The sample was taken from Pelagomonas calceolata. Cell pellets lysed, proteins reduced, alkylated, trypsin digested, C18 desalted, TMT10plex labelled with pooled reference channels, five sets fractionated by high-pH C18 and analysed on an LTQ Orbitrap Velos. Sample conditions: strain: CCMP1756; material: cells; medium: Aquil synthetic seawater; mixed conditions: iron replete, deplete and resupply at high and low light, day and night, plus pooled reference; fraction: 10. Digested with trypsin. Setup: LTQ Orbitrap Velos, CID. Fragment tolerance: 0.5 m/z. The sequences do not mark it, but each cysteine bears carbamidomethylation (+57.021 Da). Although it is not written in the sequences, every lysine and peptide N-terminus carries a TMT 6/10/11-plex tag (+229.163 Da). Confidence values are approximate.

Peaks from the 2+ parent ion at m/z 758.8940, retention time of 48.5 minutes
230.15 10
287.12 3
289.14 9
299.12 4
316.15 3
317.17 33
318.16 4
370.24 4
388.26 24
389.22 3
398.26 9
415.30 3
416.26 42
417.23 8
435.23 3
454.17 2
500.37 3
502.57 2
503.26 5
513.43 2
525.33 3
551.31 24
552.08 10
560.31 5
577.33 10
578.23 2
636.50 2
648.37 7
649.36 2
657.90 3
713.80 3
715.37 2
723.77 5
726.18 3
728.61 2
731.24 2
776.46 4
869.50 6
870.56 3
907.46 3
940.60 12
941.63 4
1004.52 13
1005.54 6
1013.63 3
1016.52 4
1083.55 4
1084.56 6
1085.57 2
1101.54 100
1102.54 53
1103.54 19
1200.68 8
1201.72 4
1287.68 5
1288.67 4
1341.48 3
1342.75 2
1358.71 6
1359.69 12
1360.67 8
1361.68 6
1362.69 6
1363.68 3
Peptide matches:
1. SVPPMQAPSMSR, 0.99
Calculated monoisotopic mass: 1515.7741 Da; Precursor mass error: -0.4 ppm; Matched intensity: 72%; From protein: Uncharacterized protein (PECAL_6P15630, A0A8J2X3S3); Residues: 270-281; Observed mass: 1515.773 Da; Residues whose order the peaks leave open: P8-S11
Fragment assignments:
230.15 10 n/a
287.12 3 n/a
289.14 9 a1
299.12 4 n/a
316.15 3 n/a
317.17 33 b1
318.16 4 n/a
370.24 4 n/a
388.26 24 a2
389.22 3 n/a
398.26 9 b2-18
415.30 3 n/a
416.26 42 b2
417.23 8 b2 13C
435.23 3 n/a
454.17 2 n/a
500.37 3 n/a
502.57 2 n/a
503.26 5 n/a
513.43 2 b3
525.33 3 n/a
551.31 24 y10(2+)
552.08 10 n/a
560.31 5 y5-17
577.33 10 y5
578.23 2 y5 13C
636.50 2 n/a
648.37 7 y6
649.36 2 y6 13C
657.90 3 n/a
713.80 3 n/a
715.37 2 n/a
723.77 5 n/a
726.18 3 n/a
728.61 2 n/a
731.24 2 n/a
776.46 4 y7
869.50 6 b6
870.56 3 b6 13C
907.46 3 y8
940.60 12 b7
941.63 4 b7 13C
1004.52 13 y9
1005.54 6 y9 13C
1013.63 3 n/a
1016.52 4 n/a
1083.55 4 y10-18
1084.56 6 y10-17
1085.57 2 y10-17 13C
1101.54 100 y10
1102.54 53 y10 13C
1103.54 19 n/a
1200.68 8 y11
1201.72 4 y11 13C
1287.68 5 n/a
1288.67 4 n/a
1341.48 3 n/a
1342.75 2 b11
1358.71 6 n/a
1359.69 12 n/a
1360.67 8 n/a
1361.68 6 n/a
1362.69 6 n/a
1363.68 3 n/a